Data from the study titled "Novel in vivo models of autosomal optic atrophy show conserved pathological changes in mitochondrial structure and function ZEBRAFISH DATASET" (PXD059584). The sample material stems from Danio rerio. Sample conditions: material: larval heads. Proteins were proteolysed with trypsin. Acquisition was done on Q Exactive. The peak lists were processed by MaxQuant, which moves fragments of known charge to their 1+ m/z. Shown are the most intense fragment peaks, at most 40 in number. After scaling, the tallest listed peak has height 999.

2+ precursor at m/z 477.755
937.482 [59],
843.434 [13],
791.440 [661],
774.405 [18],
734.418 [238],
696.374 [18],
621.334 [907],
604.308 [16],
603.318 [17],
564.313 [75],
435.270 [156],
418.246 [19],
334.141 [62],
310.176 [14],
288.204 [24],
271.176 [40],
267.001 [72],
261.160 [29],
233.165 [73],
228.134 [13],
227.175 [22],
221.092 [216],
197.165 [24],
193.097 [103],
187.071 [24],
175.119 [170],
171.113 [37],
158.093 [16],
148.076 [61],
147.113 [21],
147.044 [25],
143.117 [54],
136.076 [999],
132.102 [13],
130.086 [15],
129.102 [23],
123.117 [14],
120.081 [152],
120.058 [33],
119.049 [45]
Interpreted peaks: y1 175.12; y2 288.20; y3 435.27; y4 564.31; y5 621.33; y6 734.42; y7 791.44; b2 221.09; y1-NH3 158.09; y2-NH3 271.18; y3-NH3 418.25; y5-H2O 603.32; y5-NH3 604.31; a2 193.10; internal GI-CO 143.12; internal GI 171.11; internal GE 187.07; internal GIG 228.13; internal FL-CO 233.17; internal FL 261.16; internal GEF 334.14; imm(F) 120.08; imm(Y) 136.08
Peptide call: YGIGEFLR (0.99)
Modifications: none; Bond coverage: 7 of 7; Protein match: Titin isoform X1 (ttn.2, A0AC58GHF7); Protein's organism: Danio rerio